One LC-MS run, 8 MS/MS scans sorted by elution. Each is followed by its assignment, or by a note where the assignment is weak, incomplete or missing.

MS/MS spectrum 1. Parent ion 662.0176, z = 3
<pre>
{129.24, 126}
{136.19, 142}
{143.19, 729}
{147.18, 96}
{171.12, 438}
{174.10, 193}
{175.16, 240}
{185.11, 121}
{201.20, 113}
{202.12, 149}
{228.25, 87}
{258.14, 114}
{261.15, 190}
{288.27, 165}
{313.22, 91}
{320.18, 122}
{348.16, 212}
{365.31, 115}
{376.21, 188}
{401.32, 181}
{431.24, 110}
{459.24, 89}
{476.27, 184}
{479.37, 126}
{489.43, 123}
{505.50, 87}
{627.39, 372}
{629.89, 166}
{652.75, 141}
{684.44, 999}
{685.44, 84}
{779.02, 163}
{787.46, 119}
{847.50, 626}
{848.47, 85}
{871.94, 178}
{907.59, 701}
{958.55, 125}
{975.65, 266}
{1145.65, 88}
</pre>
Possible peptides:
#1 AVAGQ(+0.98)ANLLDKDGQIIDGGK, 55%
#2 AVAGQAN(+0.98)LLDKDGQIIDGGK, 40%
Localization is not certain.
Ions assigned (top candidate):
<pre>
{129.24, 126} <none>
{136.19, 142} <none>
{143.19, 729} <a2>
{147.18, 96} <y1>
{171.12, 438} <b2>
{174.10, 193} <none>
{175.16, 240} <none>
{185.11, 121} <none>
{201.20, 113} <none>
{202.12, 149} <none>
{228.25, 87} <none>
{258.14, 114} <none>
{261.15, 190} <y3>
{288.27, 165} <none>
{313.22, 91} <none>
{320.18, 122} <none>
{348.16, 212} <none>
{365.31, 115} <none>
{376.21, 188} <y4>
{401.32, 181} <none>
{431.24, 110} <none>
{459.24, 89} <none>
{476.27, 184} <none>
{479.37, 126} <none>
{489.43, 123} <y5>
{505.50, 87} <none>
{627.39, 372} <b13 2+>
{629.89, 166} <y12 2+>
{652.75, 141} <none>
{684.44, 999} <none>
{685.44, 84} <none>
{779.02, 163} <y15 2+>
{787.46, 119} <y8>
{847.50, 626} <none>
{848.47, 85} <none>
{871.94, 178} <y17 2+>
{907.59, 701} <y18 2+>
{958.55, 125} <none>
{975.65, 266} <none>
{1145.65, 88} <y11>
</pre>

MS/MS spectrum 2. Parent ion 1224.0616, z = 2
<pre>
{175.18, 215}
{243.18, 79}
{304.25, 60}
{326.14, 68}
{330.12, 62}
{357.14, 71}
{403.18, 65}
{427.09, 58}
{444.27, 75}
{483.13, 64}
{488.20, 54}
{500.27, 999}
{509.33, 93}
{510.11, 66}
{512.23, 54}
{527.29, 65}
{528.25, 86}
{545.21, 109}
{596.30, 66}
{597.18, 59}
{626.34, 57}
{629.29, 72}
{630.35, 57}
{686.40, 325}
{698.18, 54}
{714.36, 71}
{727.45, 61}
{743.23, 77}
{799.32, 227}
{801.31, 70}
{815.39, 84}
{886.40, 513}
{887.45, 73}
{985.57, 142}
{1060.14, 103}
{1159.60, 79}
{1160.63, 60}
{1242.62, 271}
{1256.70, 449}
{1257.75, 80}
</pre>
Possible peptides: unassigned

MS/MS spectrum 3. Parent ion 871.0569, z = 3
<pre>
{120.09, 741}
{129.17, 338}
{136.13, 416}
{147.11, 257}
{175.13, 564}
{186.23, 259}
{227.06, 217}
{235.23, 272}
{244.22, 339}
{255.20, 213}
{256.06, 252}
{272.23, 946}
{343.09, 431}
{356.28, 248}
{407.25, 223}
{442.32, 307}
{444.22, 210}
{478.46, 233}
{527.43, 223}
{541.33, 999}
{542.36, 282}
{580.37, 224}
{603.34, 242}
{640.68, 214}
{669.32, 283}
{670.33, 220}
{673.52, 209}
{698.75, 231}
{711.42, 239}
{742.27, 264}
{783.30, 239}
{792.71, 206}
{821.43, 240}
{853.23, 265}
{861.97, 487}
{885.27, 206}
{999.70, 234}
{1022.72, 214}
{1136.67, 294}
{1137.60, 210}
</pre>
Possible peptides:
#1 QPQDKDTMFAFSMEGN(+0.98)NQPTAPR, 60%
#2 QPQDKDTMFAFSMEGNN(+0.98)QPTAPR, 10%
#3 Q(+0.98)PQDKDTMFAFSMEGNNQPTAPR, 5%
#4 anything else, 25%
Ions assigned (top candidate):
<pre>
{120.09, 741} <F immonium>
{129.17, 338} <none>
{136.13, 416} <none>
{147.11, 257} <none>
{175.13, 564} <y1>
{186.23, 259} <none>
{227.06, 217} <none>
{235.23, 272} <b4 2+>
{244.22, 339} <none>
{255.20, 213} <y2-NH3>
{256.06, 252} <none>
{272.23, 946} <y2>
{343.09, 431} <y3>
{356.28, 248} <none>
{407.25, 223} <b7 2+>
{442.32, 307} <none>
{444.22, 210} <y4>
{478.46, 233} <y9 2+>
{527.43, 223} <none>
{541.33, 999} <y5>
{542.36, 282} <y5 13C>
{580.37, 224} <b5-NH3>
{603.34, 242} <none>
{640.68, 214} <none>
{669.32, 283} <y6>
{670.33, 220} <none>
{673.52, 209} <none>
{698.75, 231} <b12 2+>
{711.42, 239} <none>
{742.27, 264} <none>
{783.30, 239} <y7>
{792.71, 206} <none>
{821.43, 240} <none>
{853.23, 265} <none>
{861.97, 487} <none>
{885.27, 206} <none>
{999.70, 234} <none>
{1022.72, 214} <none>
{1136.67, 294} <none>
{1137.60, 210} <none>
</pre>

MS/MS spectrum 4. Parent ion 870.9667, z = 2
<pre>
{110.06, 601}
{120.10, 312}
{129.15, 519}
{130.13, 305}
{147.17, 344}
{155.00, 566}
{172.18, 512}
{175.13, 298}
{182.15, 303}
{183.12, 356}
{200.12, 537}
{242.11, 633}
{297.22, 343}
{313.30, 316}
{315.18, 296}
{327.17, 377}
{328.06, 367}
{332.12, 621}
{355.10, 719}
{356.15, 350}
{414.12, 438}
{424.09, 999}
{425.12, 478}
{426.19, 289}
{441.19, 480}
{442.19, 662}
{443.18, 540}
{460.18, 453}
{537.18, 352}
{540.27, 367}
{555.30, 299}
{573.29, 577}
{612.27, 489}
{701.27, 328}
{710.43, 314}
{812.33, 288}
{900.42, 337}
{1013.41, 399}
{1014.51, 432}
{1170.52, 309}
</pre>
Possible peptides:
#1 QAN(+0.98)GSLGVLAQQLQNAK, 95%
Formula: C73H125N23O26
Error: +1.3 ppm
Cleavages seen: 7 of 16
Order taken from the database: Q1-V8, A10-Q11, N15-A16
Ions assigned:
<pre>
{110.06, 601} <none>
{120.10, 312} <none>
{129.15, 519} <none>
{130.13, 305} <none>
{147.17, 344} <y1>
{155.00, 566} <none>
{172.18, 512} <a2>
{175.13, 298} <none>
{182.15, 303} <none>
{183.12, 356} <none>
{200.12, 537} <b2 or y2-H2O>
{242.11, 633} <none>
{297.22, 343} <none>
{313.30, 316} <none>
{315.18, 296} <b3 or y3-NH3>
{327.17, 377} <none>
{328.06, 367} <none>
{332.12, 621} <y3>
{355.10, 719} <b4-NH3>
{356.15, 350} <none>
{414.12, 438} <none>
{424.09, 999} <none>
{425.12, 478} <none>
{426.19, 289} <none>
{441.19, 480} <b5-H2O>
{442.19, 662} <y4-H2O or b5-NH3>
{443.18, 540} <none>
{460.18, 453} <y4>
{537.18, 352} <none>
{540.27, 367} <none>
{555.30, 299} <y5-H2O>
{573.29, 577} <y5>
{612.27, 489} <none>
{701.27, 328} <y6>
{710.43, 314} <none>
{812.33, 288} <y7-NH3>
{900.42, 337} <y8>
{1013.41, 399} <y9>
{1014.51, 432} <none>
{1170.52, 309} <none>
</pre>

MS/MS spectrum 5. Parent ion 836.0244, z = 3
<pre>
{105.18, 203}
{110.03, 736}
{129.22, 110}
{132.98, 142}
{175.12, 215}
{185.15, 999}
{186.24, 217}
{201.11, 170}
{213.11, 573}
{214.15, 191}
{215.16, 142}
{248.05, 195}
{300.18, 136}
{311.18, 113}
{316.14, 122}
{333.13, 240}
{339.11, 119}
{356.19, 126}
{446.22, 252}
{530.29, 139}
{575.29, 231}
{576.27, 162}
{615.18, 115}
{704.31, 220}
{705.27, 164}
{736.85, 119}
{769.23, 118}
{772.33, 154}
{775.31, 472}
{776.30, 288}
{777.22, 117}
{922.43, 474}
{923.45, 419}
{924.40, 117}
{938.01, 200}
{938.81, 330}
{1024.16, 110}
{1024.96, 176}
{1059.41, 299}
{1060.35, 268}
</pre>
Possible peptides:
#1 VLSC(+57.02)GN(+0.98)GGSHC(+57.02)DAMHFAEELTGR, 40%
#2 anything else, 60%
Ions assigned:
<pre>
{105.18, 203} <none>
{110.03, 736} <H immonium>
{129.22, 110} <none>
{132.98, 142} <none>
{175.12, 215} <y1>
{185.15, 999} <a2>
{186.24, 217} <none>
{201.11, 170} <none>
{213.11, 573} <b2>
{214.15, 191} <none>
{215.16, 142} <none>
{248.05, 195} <none>
{300.18, 136} <b3>
{311.18, 113} <none>
{316.14, 122} <y3-NH3>
{333.13, 240} <y3>
{339.11, 119} <none>
{356.19, 126} <none>
{446.22, 252} <y4>
{530.29, 139} <y9 2+>
{575.29, 231} <y5>
{576.27, 162} <none>
{615.18, 115} <b6-NH3>
{704.31, 220} <y6>
{705.27, 164} <none>
{736.85, 119} <none>
{769.23, 118} <y13 2+>
{772.33, 154} <none>
{775.31, 472} <y7>
{776.30, 288} <y7 13C>
{777.22, 117} <none>
{922.43, 474} <y8>
{923.45, 419} <none>
{924.40, 117} <none>
{938.01, 200} <y17 2+>
{938.81, 330} <none>
{1024.16, 110} <y19 2+>
{1024.96, 176} <none>
{1059.41, 299} <y9>
{1060.35, 268} <none>
</pre>

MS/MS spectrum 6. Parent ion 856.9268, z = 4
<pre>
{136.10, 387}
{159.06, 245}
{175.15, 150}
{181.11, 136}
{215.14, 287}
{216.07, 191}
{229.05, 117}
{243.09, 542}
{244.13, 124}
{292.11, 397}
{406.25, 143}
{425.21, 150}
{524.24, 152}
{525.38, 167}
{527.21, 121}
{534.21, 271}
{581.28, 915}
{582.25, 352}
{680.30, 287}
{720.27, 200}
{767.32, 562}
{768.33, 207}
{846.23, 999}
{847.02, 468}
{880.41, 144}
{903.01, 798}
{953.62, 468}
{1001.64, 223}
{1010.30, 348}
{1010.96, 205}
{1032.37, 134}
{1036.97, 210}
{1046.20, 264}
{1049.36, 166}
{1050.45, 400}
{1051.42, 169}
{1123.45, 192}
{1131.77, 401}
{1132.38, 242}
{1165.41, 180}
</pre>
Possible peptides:
#1 LEYQWTNNIGDANTIGTRPDN(+0.98)GLLSVGVSYR, 90%
Formula: C149H230N42O51
Error: +2.5 ppm
Cleavages seen: 20 of 30
Order taken from the database: L1-E2, T6-N8, G10-D11, G16-D20, G22-L23, S29-Y30
Ions assigned:
<pre>
{136.10, 387} <Y immonium>
{159.06, 245} <W immonium>
{175.15, 150} <y1>
{181.11, 136} <none>
{215.14, 287} <a2>
{216.07, 191} <none>
{229.05, 117} <none>
{243.09, 542} <b2>
{244.13, 124} <none>
{292.11, 397} <none>
{406.25, 143} <b3>
{425.21, 150} <y3>
{524.24, 152} <y4>
{525.38, 167} <b8 2+>
{527.21, 121} <none>
{534.21, 271} <b4>
{581.28, 915} <y5>
{582.25, 352} <y5 13C>
{680.30, 287} <y6>
{720.27, 200} <b5>
{767.32, 562} <y7>
{768.33, 207} <y7 13C>
{846.23, 999} <y16 2+>
{847.02, 468} <none>
{880.41, 144} <y8>
{903.01, 798} <y17 2+>
{953.62, 468} <y18 2+>
{1001.64, 223} <none>
{1010.30, 348} <y19 2+>
{1010.96, 205} <none>
{1032.37, 134} <b8-NH3>
{1036.97, 210} <y20-H2O 2+>
{1046.20, 264} <y20 2+>
{1049.36, 166} <b8>
{1050.45, 400} <y10>
{1051.42, 169} <y10 13C>
{1123.45, 192} <none>
{1131.77, 401} <y22 2+>
{1132.38, 242} <none>
{1165.41, 180} <y11>
</pre>

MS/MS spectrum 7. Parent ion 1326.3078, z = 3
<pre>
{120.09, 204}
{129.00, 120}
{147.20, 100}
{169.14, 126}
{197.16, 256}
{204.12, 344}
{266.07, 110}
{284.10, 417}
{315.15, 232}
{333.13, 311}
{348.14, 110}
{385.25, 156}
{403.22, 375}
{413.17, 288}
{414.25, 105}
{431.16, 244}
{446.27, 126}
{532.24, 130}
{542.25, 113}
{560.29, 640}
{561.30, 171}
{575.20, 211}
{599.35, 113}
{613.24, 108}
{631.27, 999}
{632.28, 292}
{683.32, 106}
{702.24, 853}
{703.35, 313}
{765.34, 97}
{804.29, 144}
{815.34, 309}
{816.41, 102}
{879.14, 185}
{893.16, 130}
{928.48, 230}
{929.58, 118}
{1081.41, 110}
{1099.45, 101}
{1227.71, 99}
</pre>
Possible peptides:
#1 (+26.02)-IGSFEAALLAYVDRDHAPLMQEINQSGGYNDEIEGK, 90%
Error: +1.7 ppm
Cleavages seen: 18 of 35
Order taken from the database: I1-G2, A10-H16, A17-M20, Q21-E22, I23-S26, G27-Y29, N30-D31
Ions assigned:
<pre>
{120.09, 204} <F immonium>
{129.00, 120} <y1-H2O>
{147.20, 100} <y1>
{169.14, 126} <a2>
{197.16, 256} <b2>
{204.12, 344} <y2>
{266.07, 110} <b3-H2O>
{284.10, 417} <b3>
{315.15, 232} <y3-H2O>
{333.13, 311} <y3>
{348.14, 110} <none>
{385.25, 156} <none>
{403.22, 375} <none>
{413.17, 288} <b4-H2O>
{414.25, 105} <b4-H2O 13C>
{431.16, 244} <b4>
{446.27, 126} <y4>
{532.24, 130} <a5>
{542.25, 113} <b5-H2O>
{560.29, 640} <b5>
{561.30, 171} <b5 13C>
{575.20, 211} <y5>
{599.35, 113} <none>
{613.24, 108} <b6-H2O>
{631.27, 999} <b6>
{632.28, 292} <b6 13C>
{683.32, 106} <none>
{702.24, 853} <b7>
{703.35, 313} <b7 13C>
{765.34, 97} <none>
{804.29, 144} <y7>
{815.34, 309} <b8>
{816.41, 102} <b8 13C>
{879.14, 185} <none>
{893.16, 130} <b16 2+>
{928.48, 230} <b9>
{929.58, 118} <b9 13C>
{1081.41, 110} <y10>
{1099.45, 101} <b20 2+>
{1227.71, 99} <b22 2+>
</pre>

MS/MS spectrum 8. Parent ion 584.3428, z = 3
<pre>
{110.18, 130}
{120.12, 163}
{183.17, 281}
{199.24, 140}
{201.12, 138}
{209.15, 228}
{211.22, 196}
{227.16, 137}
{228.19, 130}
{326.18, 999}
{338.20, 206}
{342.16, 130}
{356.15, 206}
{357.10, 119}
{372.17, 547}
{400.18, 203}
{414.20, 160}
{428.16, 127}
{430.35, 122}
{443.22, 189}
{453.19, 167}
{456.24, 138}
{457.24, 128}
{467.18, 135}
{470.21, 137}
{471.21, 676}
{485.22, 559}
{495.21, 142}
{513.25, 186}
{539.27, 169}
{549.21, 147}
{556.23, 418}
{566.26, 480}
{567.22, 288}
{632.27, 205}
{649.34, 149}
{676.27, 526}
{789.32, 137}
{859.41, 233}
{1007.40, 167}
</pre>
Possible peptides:
#1 Q(+0.98)PQDPLLVPLFTLIR, 50%
#2 QPQ(+0.98)DPLLVPLFTLIR, 25%
#3 anything else, 25%
Localization is not certain.
Ions assigned (top candidate):
<pre>
{110.18, 130} <none>
{120.12, 163} <F immonium>
{183.17, 281} <none>
{199.24, 140} <none>
{201.12, 138} <y3 2+>
{209.15, 228} <b2-H2O>
{211.22, 196} <none>
{227.16, 137} <b2>
{228.19, 130} <none>
{326.18, 999} <none>
{338.20, 206} <none>
{342.16, 130} <none>
{356.15, 206} <none>
{357.10, 119} <none>
{372.17, 547} <none>
{400.18, 203} <none>
{414.20, 160} <none>
{428.16, 127} <none>
{430.35, 122} <y7 2+>
{443.22, 189} <none>
{453.19, 167} <b4-NH3>
{456.24, 138} <none>
{457.24, 128} <none>
{467.18, 135} <none>
{470.21, 137} <b4>
{471.21, 676} <none>
{485.22, 559} <y4-NH3>
{495.21, 142} <b9 2+>
{513.25, 186} <none>
{539.27, 169} <a5>
{549.21, 147} <b5-H2O>
{556.23, 418} <none>
{566.26, 480} <none>
{567.22, 288} <none>
{632.27, 205} <y5-NH3 or y11-H2O 2+>
{649.34, 149} <y5>
{676.27, 526} <b12 2+>
{789.32, 137} <b14 2+>
{859.41, 233} <y7>
{1007.40, 167} <none>
</pre>

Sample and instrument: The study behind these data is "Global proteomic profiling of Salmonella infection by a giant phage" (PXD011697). Origin (species): Salmonella phage SPN3US. The protease here was trypsin. MS/MS acquired on Orbitrap Fusion Lumos. The fragment scans are low resolution (about ±0.5 m/z).